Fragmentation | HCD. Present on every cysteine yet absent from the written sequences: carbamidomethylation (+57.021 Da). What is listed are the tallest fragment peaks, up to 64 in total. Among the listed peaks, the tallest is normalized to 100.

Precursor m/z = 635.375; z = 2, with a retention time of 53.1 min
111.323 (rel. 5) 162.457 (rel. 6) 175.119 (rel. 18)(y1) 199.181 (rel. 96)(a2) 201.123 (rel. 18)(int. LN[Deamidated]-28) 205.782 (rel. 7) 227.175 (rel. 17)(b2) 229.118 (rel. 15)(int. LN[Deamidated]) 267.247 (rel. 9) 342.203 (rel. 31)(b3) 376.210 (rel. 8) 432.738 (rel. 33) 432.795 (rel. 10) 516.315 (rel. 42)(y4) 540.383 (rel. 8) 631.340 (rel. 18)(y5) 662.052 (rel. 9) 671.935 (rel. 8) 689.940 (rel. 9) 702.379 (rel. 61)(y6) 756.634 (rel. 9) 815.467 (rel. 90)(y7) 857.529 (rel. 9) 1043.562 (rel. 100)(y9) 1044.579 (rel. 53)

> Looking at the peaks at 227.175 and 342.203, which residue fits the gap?
The difference is 115.028, which corresponds to asparagine (N) with deamidation, residue mass 115.027.

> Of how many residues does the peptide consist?
11 amino acid residues.

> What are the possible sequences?
LLN[Deamidated]LLADLVER (prob. 99%)